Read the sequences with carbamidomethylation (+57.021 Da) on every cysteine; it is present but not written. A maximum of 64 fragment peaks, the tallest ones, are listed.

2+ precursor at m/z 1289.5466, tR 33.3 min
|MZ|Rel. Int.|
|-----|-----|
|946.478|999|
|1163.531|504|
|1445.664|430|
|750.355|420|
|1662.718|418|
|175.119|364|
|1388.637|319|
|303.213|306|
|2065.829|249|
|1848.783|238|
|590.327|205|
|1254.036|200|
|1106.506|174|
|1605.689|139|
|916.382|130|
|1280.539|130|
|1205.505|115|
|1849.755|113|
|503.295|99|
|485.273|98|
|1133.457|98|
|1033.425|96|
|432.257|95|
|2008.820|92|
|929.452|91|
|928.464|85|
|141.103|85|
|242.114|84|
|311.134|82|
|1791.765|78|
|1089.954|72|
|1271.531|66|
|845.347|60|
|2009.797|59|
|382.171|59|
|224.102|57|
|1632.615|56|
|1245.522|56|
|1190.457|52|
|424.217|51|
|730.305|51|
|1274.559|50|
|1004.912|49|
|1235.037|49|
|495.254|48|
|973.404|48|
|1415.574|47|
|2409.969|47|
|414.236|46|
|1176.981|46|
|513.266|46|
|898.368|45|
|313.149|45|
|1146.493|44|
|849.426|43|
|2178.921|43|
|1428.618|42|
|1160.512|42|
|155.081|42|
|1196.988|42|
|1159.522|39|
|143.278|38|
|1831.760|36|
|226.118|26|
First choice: APGSSLGCGEGCGPQGCPVCSAEKR
Confidence: 0.99
PTMs: only the fixed ones; Molecular formula: C100H164N34O38S4; Intensity explained: 90%; Cleavages seen: 23 of 24; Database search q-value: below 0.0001; Protein match: Mucin-2 (Fcgbpl1, E9PVG8); Protein positions: 2193-2217; Species: Mus musculus; Neutral mass: 2577.079 Da; Stretches of unproven order: P14-Q15
Fragment matches:
* 946.478 = y8
* 1163.531 = y10
* 1445.664 = y13
* 750.355 = y6
* 1662.718 = y15
* 175.119 = y1
* 1388.637 = y12
* 303.213 = y2
* 2065.829 = y19
* 1848.783 = y17
* 590.327 = y5
* 1254.036 = y24²⁺
* 1106.506 = y9
* 1605.689 = y14
* 916.382 = b10
* 1280.539 = precursor-H2O²⁺
* 1205.505 = y23²⁺
* 503.295 = y4
* 485.273 = a6
* 1033.425 = y19²⁺
* 432.257 = y3
* 2008.820 = y18
* 929.452 = y8-NH3
* 928.464 = y8-H2O
* 141.103 = a2
* 242.114 = internal-PGS
* 1791.765 = y16
* 1089.954 = y20²⁺
* 382.171 = b5-H2O
* 224.102 = internal-PGS-H2O
* 1632.615 = b17
* 1245.522 = y24-NH3²⁺
* 1190.457 = b13
* 1274.559 = y11-NH3
* 1004.912 = y18²⁺
* 495.254 = b6-H2O
* 973.404 = b11
* 1415.574 = b15
* 2409.969 = y23
* 1176.981 = y22²⁺
* 513.266 = b6
* 898.368 = b10-H2O
* 313.149 = b4
* 1146.493 = y10-NH3
* 849.426 = y7
* 2178.921 = y20
* 1428.618 = y13-NH3
* 155.081 = internal-PG
* 1196.988 = y23-NH3²⁺
* 1831.760 = y17-NH3
* 226.118 = b3

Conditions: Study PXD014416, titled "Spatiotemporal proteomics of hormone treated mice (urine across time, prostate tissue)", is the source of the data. Taxon: Mus musculus. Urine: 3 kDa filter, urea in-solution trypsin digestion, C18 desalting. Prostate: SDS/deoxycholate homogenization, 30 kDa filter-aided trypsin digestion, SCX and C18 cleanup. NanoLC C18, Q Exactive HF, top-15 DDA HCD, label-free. Sample conditions: material: prostate; treatment: untreated; time: 8 weeks. Protein digestion was performed with trypsin. Fragmentation | HCD.